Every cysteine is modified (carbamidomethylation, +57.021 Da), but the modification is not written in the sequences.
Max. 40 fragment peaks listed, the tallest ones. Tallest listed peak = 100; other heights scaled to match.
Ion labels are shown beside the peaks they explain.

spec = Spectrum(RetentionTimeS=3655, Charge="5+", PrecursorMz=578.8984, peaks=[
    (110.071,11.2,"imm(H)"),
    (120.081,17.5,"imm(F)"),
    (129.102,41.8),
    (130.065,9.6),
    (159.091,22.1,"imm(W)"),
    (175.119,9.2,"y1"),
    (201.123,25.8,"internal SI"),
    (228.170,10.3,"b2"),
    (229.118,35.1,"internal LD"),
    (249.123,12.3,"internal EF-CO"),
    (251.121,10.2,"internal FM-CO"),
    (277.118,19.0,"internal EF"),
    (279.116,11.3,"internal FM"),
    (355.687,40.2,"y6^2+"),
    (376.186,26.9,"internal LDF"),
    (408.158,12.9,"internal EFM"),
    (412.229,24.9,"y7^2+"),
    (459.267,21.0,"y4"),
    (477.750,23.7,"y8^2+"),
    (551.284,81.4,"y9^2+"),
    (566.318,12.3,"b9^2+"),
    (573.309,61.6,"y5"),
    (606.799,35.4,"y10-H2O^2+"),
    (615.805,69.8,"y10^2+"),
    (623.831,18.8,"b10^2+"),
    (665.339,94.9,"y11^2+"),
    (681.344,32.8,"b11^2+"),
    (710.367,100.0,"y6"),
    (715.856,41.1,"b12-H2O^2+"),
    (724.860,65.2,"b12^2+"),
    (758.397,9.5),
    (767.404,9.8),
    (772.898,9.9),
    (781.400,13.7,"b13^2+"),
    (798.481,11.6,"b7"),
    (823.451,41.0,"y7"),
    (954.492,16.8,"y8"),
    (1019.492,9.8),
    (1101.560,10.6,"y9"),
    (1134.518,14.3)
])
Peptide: VKSVRLDFWDDSIVEFMIHNGNLR
Conf.: 0.99
Modified residues: none
Chemical formula: C130H200N36O37S
Calculated mass: 2889.4596 Da
Precursor error: -1.4 ppm
Matched intensity: 91%
Protein: Arf-GAP with dual PH domain-containing protein 2 (ADAP2, Q9NPF8)
Precursor neutral mass: 2889.456 Da
Order not fixed by the main ion series: V1-K2, S3-D7, F8-W9, G21-L23

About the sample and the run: The specimen is from Homo sapiens. Enzyme: trypsin. MS/MS fragmentation: HCD.